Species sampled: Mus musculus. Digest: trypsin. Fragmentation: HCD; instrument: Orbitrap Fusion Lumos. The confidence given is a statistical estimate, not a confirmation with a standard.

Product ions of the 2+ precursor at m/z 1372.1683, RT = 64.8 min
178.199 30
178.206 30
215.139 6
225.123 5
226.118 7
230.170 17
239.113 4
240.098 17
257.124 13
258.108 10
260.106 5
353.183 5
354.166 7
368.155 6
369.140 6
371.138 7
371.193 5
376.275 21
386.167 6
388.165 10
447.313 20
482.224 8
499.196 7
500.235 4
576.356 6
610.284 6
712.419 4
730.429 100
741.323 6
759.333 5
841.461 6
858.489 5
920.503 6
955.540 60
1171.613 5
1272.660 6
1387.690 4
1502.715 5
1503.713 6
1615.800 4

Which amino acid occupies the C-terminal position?
It is lysine (K).

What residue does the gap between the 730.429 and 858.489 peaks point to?
Here the gap is 128.060, a match for glutamine (Q) with its residue mass of 128.059.

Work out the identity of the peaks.
376.275 -> y_1+ +K[TMT6plex], 447.313 -> y_2+ +A, 576.356 -> y_3+ +E, 730.429 -> y_5+ +PG, 858.489 -> y_6+ +Q, 955.540 -> y_7+ +P, 1171.613 -> y_9+ +SE, 1272.660 -> y_10+ +T, 1387.690 -> y_11+ +D, 1502.715 -> y_12+ +D, 1615.800 -> y_13+ +L, 500.235 -> b_4+, 759.333 -> b_6+ +QM, 712.419 -> y_5-H2O+, 841.461 -> y_6-NH3+, 225.123 -> b_2-H2O+, 354.166 -> b_3-H2O+, 482.224 -> b_4-H2O+, 610.284 -> b_5-H2O+, 741.323 -> b_6-H2O+, 215.139 -> a_2+, 226.118 -> internal PQ, 240.098 -> internal EQ-H2O, 257.124 -> internal QQ, 258.108 -> internal EQ, 260.106 -> internal QM, 353.183 -> internal LEQ-H2O, 368.155 -> internal EQQ-H2O, 371.193 -> internal LEQ, 386.167 -> internal EQQ, 388.165 -> internal QQM, 230.170 -> tag ion, 1503.713 -> y_12+ 13C

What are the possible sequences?
ELEQQMQQILDDTSEPQPGEAK[TMT6plex]
Confidence: almost certain, 98%
Other candidates: none found

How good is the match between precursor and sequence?
A theoretical m/z of 1372.1683 puts the error at 0.0 ppm.